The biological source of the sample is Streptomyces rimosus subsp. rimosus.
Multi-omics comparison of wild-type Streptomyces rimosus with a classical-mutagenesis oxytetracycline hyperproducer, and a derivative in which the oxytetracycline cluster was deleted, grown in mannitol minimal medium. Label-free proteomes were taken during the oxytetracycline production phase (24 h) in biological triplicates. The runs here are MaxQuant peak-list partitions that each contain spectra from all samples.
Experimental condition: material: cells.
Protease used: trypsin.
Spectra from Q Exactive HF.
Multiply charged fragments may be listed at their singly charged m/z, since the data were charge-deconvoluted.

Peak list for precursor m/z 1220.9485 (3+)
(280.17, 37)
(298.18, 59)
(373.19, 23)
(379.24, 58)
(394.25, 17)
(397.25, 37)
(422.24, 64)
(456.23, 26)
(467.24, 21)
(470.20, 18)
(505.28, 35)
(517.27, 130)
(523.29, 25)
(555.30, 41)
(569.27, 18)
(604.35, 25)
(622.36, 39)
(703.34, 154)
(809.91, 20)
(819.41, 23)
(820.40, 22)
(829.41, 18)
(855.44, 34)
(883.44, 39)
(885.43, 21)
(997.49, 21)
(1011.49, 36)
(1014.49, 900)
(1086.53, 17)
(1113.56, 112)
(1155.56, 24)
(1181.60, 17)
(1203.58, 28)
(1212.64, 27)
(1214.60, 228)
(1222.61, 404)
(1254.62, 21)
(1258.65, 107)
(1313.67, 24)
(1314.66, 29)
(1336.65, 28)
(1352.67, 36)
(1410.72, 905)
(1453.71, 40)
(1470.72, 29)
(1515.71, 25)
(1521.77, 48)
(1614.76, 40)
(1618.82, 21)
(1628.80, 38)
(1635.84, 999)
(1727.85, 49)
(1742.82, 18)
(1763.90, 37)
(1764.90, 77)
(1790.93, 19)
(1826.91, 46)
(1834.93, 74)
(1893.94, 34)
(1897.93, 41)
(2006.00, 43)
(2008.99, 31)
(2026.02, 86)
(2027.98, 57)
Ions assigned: 517.27 = y5 | 703.34 = y7 | 1014.49 = y10 | 1113.56 = y11 | 1214.60 = y12 | 1313.67 = y13 | 1410.72 = y14 | 1635.84 = y16 | 1763.90 = y18 | 1834.93 = y19 | 373.19 = b3 | 1258.65 = b12 | 1470.72 = b14 | 1727.85 = b16 | 1826.91 = b17 | 2026.02 = b20 | 1521.77 = y15-NH3 | 1618.82 = y16-NH3 | 809.91 = y16-NH3²⁺ | 1314.66 = y26-H2O²⁺ | 456.23 = b4-H2O | 555.30 = b5-H2O | 1453.71 = b14-NH3 | 820.40 = b15-NH3²⁺ | 2008.99 = b20-NH3 | 280.17 = int(PVT-H2O) | 298.18 = int(PVT) | 397.25 = int(PVTV) | 422.24 = int(PQPV) | 470.20 = int(PDWA) | 523.29 = int(PQPVT) | 569.27 = int(PDWAV) | 622.36 = int(PQPVTV) | 1764.90 = y18 13C
Proposed peptide: IVC(+57.02)TVTGNGLKDPDWAVAGAPQPVTVPVDADAAAER [90%]
Mods: carbamidomethylation on C3
Error: -0.5 ppm
Share of listed intensity explained: 78%
Bonds covered: 14 of 35
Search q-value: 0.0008
Protein match: Threonine synthase (thrC2, A0ABY3YYI6)
Residues: 319-354
Precursor neutral mass: 3659.824 Da